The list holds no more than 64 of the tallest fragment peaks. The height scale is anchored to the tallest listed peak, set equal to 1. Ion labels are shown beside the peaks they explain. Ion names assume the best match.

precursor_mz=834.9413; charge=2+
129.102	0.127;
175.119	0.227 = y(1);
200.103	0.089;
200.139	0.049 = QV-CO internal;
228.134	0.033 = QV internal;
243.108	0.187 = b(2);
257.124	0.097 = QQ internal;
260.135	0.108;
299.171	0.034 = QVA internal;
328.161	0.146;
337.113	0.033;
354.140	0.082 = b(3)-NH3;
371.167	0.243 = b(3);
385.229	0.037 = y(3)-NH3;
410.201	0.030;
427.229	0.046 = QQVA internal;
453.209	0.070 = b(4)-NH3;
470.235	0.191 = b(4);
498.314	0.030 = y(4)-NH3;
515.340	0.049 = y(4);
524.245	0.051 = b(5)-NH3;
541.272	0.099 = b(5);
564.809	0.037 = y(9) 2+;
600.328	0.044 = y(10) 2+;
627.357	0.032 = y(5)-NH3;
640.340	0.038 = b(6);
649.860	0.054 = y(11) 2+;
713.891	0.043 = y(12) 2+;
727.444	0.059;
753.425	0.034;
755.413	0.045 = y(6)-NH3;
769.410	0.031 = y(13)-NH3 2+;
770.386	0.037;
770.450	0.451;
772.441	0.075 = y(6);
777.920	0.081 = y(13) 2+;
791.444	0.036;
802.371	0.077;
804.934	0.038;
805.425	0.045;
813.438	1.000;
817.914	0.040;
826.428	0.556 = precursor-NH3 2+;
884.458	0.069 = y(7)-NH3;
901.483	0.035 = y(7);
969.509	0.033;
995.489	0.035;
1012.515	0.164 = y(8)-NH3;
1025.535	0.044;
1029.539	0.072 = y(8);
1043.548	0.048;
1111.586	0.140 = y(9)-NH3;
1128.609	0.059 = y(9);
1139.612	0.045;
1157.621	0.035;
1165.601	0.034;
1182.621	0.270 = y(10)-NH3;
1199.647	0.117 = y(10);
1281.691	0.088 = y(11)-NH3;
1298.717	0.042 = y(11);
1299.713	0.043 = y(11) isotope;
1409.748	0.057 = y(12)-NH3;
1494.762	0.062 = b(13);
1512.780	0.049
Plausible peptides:
1. (carb)-AQQVAVQEQEIARR - 99%
Theoretical neutral mass: 1667.8703 Da
Precursor error: -1.4 ppm
Intensity explained: 59%
Bond coverage: 10 of 13
Taxon: Homo sapiens
Measured neutral mass: 1667.868 Da

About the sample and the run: The sample was obtained from Homo sapiens. Sample details: clinical group: histologically normal; time: adult; material: natural killer cells; extract: basic reversed-phase peptide fractionation; method: basic reversed-phase fractionation, LTQ Orbitrap Elite; fraction: 15. Proteolysis was carried out with trypsin. The experiment used HCD for fragmentation.